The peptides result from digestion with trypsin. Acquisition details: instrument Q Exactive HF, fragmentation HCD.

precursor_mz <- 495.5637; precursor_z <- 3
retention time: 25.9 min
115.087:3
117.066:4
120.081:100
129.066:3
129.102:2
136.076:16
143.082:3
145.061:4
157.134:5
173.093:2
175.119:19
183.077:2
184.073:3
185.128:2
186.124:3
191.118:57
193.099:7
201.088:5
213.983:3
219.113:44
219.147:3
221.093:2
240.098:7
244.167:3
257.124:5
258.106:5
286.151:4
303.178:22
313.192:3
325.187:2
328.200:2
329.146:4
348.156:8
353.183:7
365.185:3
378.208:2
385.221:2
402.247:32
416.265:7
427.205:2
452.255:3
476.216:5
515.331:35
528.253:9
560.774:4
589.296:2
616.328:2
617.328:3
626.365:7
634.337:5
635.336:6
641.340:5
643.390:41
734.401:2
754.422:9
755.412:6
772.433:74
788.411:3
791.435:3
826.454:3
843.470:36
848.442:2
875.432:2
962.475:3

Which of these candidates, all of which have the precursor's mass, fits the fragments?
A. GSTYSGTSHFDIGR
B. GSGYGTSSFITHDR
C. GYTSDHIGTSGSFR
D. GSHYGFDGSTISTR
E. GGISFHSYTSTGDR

B, which is GSGYGTSSFITHDR. Number of matched b and y ions: 2 for A, 9 for B, 2 for C, 2 for D and 1 for E.

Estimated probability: 0.99
Peak labels: {"120.081": "imm(F)", "175.119": "y1", "136.076": "imm(Y)", "528.253": "y4", "641.340": "y5", "560.774": "y10^2+", "145.061": "b2", "117.066": "a2", "788.411": "y6", "962.475": "y8", "184.073": "b3-H2O", "427.205": "y3", "875.432": "y7"}
Probable second peptide in the scan: FAEQLVQR [z=2] - b2 219.113, y2 303.178, b3 348.156, y3 402.247, b4 476.216, y4 515.331, b5 589.296, y5 643.390, y6 772.433, y7 843.470